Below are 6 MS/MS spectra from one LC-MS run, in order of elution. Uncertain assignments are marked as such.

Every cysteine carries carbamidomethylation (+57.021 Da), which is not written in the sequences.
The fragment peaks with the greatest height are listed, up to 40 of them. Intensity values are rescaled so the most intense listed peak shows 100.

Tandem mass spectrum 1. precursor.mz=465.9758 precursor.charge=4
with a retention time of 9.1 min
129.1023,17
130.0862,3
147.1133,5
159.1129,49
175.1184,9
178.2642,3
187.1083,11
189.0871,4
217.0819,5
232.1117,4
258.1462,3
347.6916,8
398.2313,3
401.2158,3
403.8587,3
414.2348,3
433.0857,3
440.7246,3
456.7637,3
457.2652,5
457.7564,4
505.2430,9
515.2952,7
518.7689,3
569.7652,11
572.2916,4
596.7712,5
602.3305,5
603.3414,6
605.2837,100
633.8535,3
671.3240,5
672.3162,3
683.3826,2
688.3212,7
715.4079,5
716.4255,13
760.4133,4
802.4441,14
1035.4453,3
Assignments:
| m/z | ion |
|---|---|
| 129.1023 | y1-H2O |
| 130.0862 | y1-NH3 |
| 147.1133 | y1 |
| 217.0819 | a2 |
| 671.3240 | y13-H2O(2+) |
| 683.3826 | y6 |
What it could be:
1) DEKEHAADGPQHQSLAK | 60%
Observed mass: 1859.874 Da

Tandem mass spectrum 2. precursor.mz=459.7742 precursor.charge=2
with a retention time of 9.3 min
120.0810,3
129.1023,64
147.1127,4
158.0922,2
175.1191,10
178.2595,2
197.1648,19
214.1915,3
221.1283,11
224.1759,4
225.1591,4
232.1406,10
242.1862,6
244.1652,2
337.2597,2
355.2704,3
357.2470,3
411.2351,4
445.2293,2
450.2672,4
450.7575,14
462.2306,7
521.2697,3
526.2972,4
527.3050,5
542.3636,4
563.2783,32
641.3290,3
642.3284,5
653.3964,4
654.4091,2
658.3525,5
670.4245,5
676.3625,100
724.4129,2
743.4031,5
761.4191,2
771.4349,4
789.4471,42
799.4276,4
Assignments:
| m/z | ion |
|---|---|
| 158.0922 | y1-NH3 |
| 175.1191 | y1 |
| 214.1915 | a2 |
| 224.1759 | b2-H2O |
| 225.1591 | b2-NH3 |
| 232.1406 | y2 |
| 242.1862 | b2 |
| 337.2597 | b3-H2O |
| 355.2704 | b3 |
| 445.2293 | internal-LTTE |
| 450.2672 | prec-H2O(2+) |
| 450.7575 | prec-NH3(2+) |
| 462.2306 | y4 |
| 563.2783 | y5 |
| 658.3525 | y6-H2O |
| 676.3625 | y6 |
| 771.4349 | y7-H2O |
| 789.4471 | y7 |
What it could be:
1) KILTTEGR selected as M+1 | 90%
Modified residues: none | Formula: C39H72N12O13 | Calculated monoisotopic mass: 916.5342 Da | Intensity explained: 61% | Observed mass: 917.534 Da (M+1 peak)

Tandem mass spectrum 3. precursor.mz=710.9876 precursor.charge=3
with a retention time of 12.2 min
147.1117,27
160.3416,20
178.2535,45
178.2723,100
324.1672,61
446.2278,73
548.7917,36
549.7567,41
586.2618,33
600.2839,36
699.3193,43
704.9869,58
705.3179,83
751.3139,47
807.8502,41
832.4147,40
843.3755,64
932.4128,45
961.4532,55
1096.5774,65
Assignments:
| m/z | ion |
|---|---|
| 147.1117 | y1 |
| 446.2278 | y4 |
| 549.7567 | y10(2+) |
| 600.2839 | y11(2+) |
| 704.9869 | prec-H2O(3+) |
| 705.3179 | prec-NH3(3+) |
| 751.3139 | b14(2+) |
| 807.8502 | b15(2+) |
| 832.4147 | y8 |
| 843.3755 | b16(2+) |
| 932.4128 | b9 |
| 961.4532 | y9 |
What it could be:
1) QRGSETGSETHESDLAPSDK | 90%
Modified residues: none | Formula: C84H135N27O38 | Calculated monoisotopic mass: 2129.9461 Da | Intensity explained: 60% | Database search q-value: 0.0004 | Observed mass: 2129.941 Da

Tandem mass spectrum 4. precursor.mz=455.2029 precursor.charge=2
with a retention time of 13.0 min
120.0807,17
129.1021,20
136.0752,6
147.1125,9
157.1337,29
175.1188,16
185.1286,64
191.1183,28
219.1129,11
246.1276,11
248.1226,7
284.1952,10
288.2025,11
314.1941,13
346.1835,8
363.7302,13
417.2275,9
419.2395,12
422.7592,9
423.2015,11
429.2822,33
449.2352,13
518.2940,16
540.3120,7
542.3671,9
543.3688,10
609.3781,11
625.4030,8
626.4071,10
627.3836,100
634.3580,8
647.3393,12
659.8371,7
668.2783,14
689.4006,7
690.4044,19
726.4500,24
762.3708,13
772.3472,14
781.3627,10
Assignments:
| m/z | ion |
|---|---|
| 175.1188 | y1 |
| 288.2025 | y2 |
| 423.2015 | prec-CH4SO(2+) |
| 518.2940 | y4 |
| 647.3393 | y5 |
| 762.3708 | y6 |
What it could be:
1) M(ox)DETEIR | 90%
Modified residues: oxidation on M1 | Formula: C35H60N10O16S | Calculated monoisotopic mass: 908.3909 Da | Intensity explained: 12% | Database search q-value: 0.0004 | Observed mass: 908.391 Da
Looks chimeric with: ALVPTPGKK (2+), giving y1 147.1125, b2 185.1286, b3 284.1952, y4 429.2822, y6 627.3836, y7 726.4500

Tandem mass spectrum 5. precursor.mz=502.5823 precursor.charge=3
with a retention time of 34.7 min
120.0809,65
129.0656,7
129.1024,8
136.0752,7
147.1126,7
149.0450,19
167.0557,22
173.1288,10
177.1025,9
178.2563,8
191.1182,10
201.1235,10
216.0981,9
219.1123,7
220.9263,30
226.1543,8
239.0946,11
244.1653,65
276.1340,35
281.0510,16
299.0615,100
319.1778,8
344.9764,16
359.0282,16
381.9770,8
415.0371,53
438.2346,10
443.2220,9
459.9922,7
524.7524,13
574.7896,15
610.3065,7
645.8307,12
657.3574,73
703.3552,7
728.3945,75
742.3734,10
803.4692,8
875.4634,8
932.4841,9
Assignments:
| m/z | ion |
|---|---|
| 120.0809 | imm F |
| 129.1024 | y1-H2O |
| 147.1126 | y1 |
| 216.0981 | b2 |
| 226.1543 | y2-H2O |
| 244.1653 | y2 |
| 574.7896 | y10(2+) |
| 610.3065 | y11(2+) |
| 645.8307 | y12(2+) |
What it could be:
1) TNAAAMNMGRPFPK | 90%
Modified residues: none | Formula: C64H104N20O18S2 | Calculated monoisotopic mass: 1504.7279 Da | Intensity explained: 24% | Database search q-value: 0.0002 | Observed mass: 1504.725 Da
Looks chimeric with: AGFAGDQIPK (2+), giving b2 129.0656, b3 276.1340, y6 657.3574, y7 728.3945, y8 875.4634, y9 932.4841

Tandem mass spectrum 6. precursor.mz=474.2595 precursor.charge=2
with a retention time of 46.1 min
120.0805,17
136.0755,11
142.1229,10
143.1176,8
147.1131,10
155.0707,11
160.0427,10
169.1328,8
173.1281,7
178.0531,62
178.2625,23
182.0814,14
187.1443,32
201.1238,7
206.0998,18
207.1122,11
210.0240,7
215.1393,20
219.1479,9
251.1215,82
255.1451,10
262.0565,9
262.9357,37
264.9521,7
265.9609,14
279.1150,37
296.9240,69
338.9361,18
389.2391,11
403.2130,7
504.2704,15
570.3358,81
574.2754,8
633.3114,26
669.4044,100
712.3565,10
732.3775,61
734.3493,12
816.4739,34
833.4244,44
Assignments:
| m/z | ion |
|---|---|
| 120.0805 | imm F |
| 251.1215 | a2 |
| 255.1451 | y2-NH3 |
| 279.1150 | b2 |
| 570.3358 | y5 |
| 669.4044 | y6 |
| 816.4739 | y7 |
What it could be:
1) MFVGQIPR | 90%
Modified residues: none | Formula: C43H70N12O10S | Calculated monoisotopic mass: 946.5059 Da | Intensity explained: 37% | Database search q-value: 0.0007 | Observed mass: 946.504 Da

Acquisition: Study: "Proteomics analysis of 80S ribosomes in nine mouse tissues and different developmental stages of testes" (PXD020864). Organism: Mus musculus. The study profiles the protein composition of 80S monosomes purified from nine adult mouse tissues to look for tissue-specific ribosome heterogeneity. It also profiles testes at 1, 2, 3 and 4 weeks after birth to follow ribosome composition during testis development. Sample conditions: material: testis; time: 4 weeks postnatal; extract: 80S ribosome (monosome) proteins. The digesting enzyme was trypsin. Instrument: Orbitrap Fusion Lumos (fragmentation by HCD).